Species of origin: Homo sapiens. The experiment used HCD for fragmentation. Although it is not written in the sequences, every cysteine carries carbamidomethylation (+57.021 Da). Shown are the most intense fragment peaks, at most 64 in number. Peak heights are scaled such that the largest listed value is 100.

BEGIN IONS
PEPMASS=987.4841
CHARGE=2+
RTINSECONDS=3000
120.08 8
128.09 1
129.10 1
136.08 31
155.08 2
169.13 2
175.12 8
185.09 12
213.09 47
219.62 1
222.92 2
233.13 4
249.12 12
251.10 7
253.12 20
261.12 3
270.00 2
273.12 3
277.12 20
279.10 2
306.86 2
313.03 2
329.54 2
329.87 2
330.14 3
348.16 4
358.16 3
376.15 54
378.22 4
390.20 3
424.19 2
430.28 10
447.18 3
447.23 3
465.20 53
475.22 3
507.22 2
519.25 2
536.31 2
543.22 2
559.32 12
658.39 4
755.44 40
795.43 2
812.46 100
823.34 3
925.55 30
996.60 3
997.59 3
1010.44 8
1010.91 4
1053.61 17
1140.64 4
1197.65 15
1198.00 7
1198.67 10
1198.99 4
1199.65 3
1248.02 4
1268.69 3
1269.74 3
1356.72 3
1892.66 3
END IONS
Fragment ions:
| m/z | ion |
|---|---|
| 175.12 | y(1) |
| 430.28 | y(4) |
| 559.32 | y(5) |
| 658.39 | y(6) |
| 755.44 | y(7) |
| 812.46 | y(8) |
| 925.55 | y(9) |
| 1053.61 | y(11) |
| 1140.64 | y(12) |
| 1197.65 | y(13) |
| 1268.69 | y(14) |
| 795.43 | y(8)-NH3 |
| 273.12 | internal QGS |
First choice: CLCQGSAGSGAIGPVEAAIR (99%)
Modified residues: only the fixed ones | Molecular formula: C80H136N26O28S2 | Monoisotopic mass: 1972.9459 Da | Precursor error: +3.9 ppm | Share of listed intensity explained: 39% | Protein: BolA-like protein 1 (BOLA1, Q9Y3E2) | Residues: 18-37 | Species: Homo sapiens | Neutral mass: 1972.954 Da | Order not fixed by the main ion series: C1-S6, G10-A11, A17-I19